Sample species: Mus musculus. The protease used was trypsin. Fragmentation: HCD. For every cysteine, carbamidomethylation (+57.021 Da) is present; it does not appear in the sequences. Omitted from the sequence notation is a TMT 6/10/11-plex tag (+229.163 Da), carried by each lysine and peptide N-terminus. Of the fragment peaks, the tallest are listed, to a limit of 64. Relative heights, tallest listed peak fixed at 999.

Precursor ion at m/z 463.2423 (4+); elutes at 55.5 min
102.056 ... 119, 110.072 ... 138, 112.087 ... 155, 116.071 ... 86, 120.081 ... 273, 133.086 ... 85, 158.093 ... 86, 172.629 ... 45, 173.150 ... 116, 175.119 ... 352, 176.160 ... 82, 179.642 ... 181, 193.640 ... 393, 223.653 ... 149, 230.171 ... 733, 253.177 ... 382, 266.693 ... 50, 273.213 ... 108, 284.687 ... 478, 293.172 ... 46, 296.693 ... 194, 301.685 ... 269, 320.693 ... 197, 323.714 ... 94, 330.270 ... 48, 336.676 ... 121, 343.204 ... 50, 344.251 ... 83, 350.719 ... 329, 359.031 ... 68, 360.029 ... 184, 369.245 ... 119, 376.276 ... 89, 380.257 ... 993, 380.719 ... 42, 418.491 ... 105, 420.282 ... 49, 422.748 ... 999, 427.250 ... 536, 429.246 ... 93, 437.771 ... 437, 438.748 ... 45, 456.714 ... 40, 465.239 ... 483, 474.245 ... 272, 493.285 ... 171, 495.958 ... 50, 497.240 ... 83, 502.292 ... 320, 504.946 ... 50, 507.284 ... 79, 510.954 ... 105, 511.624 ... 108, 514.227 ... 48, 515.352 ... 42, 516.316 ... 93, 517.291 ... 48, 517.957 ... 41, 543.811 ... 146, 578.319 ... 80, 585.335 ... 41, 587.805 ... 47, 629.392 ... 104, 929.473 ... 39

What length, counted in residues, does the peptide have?
10 amino acid residues.

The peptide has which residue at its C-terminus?
It is arginine (R).

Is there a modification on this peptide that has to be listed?
Yes, as follows: phosphorylation on S3 and oxidation on M4.

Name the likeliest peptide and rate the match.
RFS(+79.97)M(+15.99)EDLNKR (high, 99%)

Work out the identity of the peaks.
175.12 y1
266.69 y2^2
323.71 y3^2
380.26 y4^2
437.77 y5^2
502.29 y6^2
193.64 b1^2
158.09 y1-17
515.35 y2-17
629.39 y3-17
493.29 y6-18^2
516.32 b2-17
301.69 b3-98^2
497.24 b6-98^2
438.75 precursor-98^4
102.06 immonium E
112.09 immonium R-17
120.08 immonium F
230.17 cleaved tag

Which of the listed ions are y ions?
y1, y2, y3, y4, y5 and y6.

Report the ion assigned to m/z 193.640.
The m/z 193.640 peak is b1^2, meaning the first residue (R), charge 2+.

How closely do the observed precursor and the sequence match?
That is an error of +4.2 ppm, since the calculated m/z is 463.2404.

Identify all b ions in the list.
b1.